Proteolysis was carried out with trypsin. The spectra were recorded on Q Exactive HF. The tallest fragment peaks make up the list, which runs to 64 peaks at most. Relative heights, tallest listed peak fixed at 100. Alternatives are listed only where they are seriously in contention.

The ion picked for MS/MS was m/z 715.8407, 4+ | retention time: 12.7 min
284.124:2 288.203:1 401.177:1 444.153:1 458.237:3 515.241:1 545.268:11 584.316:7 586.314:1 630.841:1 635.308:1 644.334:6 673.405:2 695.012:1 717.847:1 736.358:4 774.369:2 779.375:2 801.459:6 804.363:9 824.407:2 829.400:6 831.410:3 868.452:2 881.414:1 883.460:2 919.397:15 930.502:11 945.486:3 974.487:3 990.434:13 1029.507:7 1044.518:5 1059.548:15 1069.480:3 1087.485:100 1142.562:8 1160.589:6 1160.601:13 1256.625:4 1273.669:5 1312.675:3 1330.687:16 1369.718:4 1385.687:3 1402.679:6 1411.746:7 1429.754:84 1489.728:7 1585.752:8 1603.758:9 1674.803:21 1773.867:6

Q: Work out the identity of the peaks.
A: [(458.237, "y(4)"), (545.268, "y(5)"), (644.334, "y(6)"), (804.363, "y(7)"), (919.397, "y(8)"), (990.434, "y(9)"), (1087.485, "y(10)"), (586.314, "b(5)"), (831.410, "b(8)"), (1044.518, "b(11)"), (1402.679, "b(15)"), (1489.728, "b(16)"), (1603.758, "b(17)"), (1674.803, "b(18)"), (1773.867, "b(19)"), (1069.480, "y(10)-H2O"), (1256.625, "b(13)-H2O"), (736.358, "b(16)-H2O++"), (1585.752, "b(17)-H2O"), (829.400, "b(18)-NH3++"), (284.124, "PAD internal"), (444.153, "PADC(+57.02) internal")]

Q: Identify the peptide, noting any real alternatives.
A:
  KKEEATGSAAATEGASNAVPADC(+57.02)VSPEGR [99%]

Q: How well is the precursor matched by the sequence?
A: Expected m/z 715.8399; deviation +1.1 ppm.

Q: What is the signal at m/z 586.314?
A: At m/z 586.314: b(5), corresponding to the first 5 residues (KKEEA), charge 1+.

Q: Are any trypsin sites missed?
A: The missed-cleavage count is 2, with no cut after K1 and K2.

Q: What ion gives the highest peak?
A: The ion y(10) accounts for m/z 1087.485: the last 10 residues (PADCVSPEGR), charge 1+.